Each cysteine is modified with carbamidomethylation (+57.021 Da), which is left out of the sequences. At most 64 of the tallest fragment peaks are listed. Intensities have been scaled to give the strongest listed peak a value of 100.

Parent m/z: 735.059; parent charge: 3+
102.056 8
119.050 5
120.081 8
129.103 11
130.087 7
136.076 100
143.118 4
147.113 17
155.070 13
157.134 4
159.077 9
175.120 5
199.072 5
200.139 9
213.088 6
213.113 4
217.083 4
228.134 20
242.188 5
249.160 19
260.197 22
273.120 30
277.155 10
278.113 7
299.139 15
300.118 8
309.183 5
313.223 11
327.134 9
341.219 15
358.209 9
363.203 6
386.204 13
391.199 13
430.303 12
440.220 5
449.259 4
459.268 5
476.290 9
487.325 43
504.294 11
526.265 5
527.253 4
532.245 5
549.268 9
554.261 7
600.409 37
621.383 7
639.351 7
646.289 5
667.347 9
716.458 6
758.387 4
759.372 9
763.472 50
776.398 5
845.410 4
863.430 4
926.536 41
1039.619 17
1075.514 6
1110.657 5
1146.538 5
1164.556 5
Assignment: TGNLYGGLSETALYYIGGIIK (very strong)
Modifications: none | Elemental formula: C102H159N23O31 | Neutral mass: 2202.155 Da | Peptide ends: one end was not made by the enzyme | Residues whose order the peaks leave open: T1-G2, G6-L8, E10-T11, G18-I19
Identified fragments: 102.056 -> immonium E | 129.103 -> y1-H2O | 130.087 -> y1-NH3 | 136.076 -> immonium Y | 147.113 -> y1 | 159.077 -> b2 | 199.072 -> internal SE-H2O | 200.139 -> internal NL-CO | 217.083 -> internal SE | 228.134 -> internal NL | 242.188 -> y2-H2O | 249.160 -> internal LY-CO | 260.197 -> y2 | 273.120 -> b3 | 277.155 -> internal LY | 278.113 -> internal YGG | 299.139 -> internal YY-CO | 327.134 -> internal YY | 341.219 -> internal IGGI | 358.209 -> a4 | 386.204 -> b4 | 391.199 -> internal NLY | 430.303 -> y4 | 440.220 -> internal LYY | 487.325 -> y5 | 532.245 -> b5-NH3 | 549.268 -> b5 | 600.409 -> y6 | 646.289 -> b7-NH3 | 758.387 -> b8-H2O | 759.372 -> b8-NH3 | 763.472 -> y7 | 776.398 -> b8 | 845.410 -> b9-H2O | 863.430 -> b9 | 926.536 -> y8 | 1039.619 -> y9 | 1075.514 -> b11-H2O | 1110.657 -> y10 | 1146.538 -> b12-H2O | 1164.556 -> b12

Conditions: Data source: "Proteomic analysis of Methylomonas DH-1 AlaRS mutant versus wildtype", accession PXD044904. The sample derives from Methylomonas sp. Cell lysate proteins (100 µg) in TEAB reduced with DTT, alkylated with IAA, trypsin-digested, desalted on Oasis HLB; nanoLC on PepMap C18 50 cm, 130 min gradient; Q Exactive Plus positive mode, data-dependent top 12. Sample conditions: strain: DH-1; material: cells; medium: nitrate mineral salts medium with 20% methane. Digestion of the proteins employed trypsin. Run on Q Exactive Plus, fragmented with HCD.